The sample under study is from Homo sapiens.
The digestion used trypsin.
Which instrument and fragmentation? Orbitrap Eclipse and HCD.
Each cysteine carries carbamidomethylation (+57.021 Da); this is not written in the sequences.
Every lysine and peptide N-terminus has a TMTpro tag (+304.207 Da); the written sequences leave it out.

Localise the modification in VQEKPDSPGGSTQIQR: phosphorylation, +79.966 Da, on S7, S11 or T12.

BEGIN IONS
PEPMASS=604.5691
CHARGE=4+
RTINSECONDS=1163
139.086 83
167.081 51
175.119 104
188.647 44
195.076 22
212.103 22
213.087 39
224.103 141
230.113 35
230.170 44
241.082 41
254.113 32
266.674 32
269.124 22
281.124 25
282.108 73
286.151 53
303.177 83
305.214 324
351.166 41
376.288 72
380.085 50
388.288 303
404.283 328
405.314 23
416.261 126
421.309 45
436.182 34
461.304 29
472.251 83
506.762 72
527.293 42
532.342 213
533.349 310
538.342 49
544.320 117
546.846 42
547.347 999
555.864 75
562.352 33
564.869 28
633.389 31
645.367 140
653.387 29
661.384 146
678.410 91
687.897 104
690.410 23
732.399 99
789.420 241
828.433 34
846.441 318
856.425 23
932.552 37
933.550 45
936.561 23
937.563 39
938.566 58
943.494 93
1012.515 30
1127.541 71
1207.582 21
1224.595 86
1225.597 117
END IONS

S7 bears the modification, and the peptide is VQEKPDS[+79.9663]PGGSTQIQR. With the modification on S7 there is a fit to y6 at 732.399, y7 at 789.420 and y8 at 846.441; with it on S11 there is not. Compatible with y5 at 645.367, y7 at 789.420 and y8 at 846.441: S7. Not compatible: T12.

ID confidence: high
Ions assigned: 175.119 -> y1; 212.103 -> internal PGG; 213.087 -> internal PD; 230.113 -> internal TQ; 286.151 -> y2-NH3; 303.177 -> y2; 305.214 -> intact tag; 376.288 -> a1; 380.085 -> internal PDS[+79.9663]; 404.283 -> b1; 416.261 -> y3; 472.251 -> y9(2+); 506.762 -> y10-H3PO4(2+); 527.293 -> y4-NH3; 532.342 -> b2; 538.342 -> b4-H2O(2+); 544.320 -> y4; 547.347 -> b4(2+); 562.352 -> internal EK; 633.389 -> a3; 645.367 -> y5; 653.387 -> b6(2+); 661.384 -> b3; 687.897 -> b7-H3PO4(2+); 690.410 -> internal QEK; 732.399 -> y6; 789.420 -> y7; 828.433 -> y8-H2O; 846.441 -> y8; 943.494 -> y9; 1012.515 -> y10-H3PO4; 1127.541 -> y11-H3PO4; 1224.595 -> y12-H3PO4; 1225.597 -> y12-H3PO4 isotope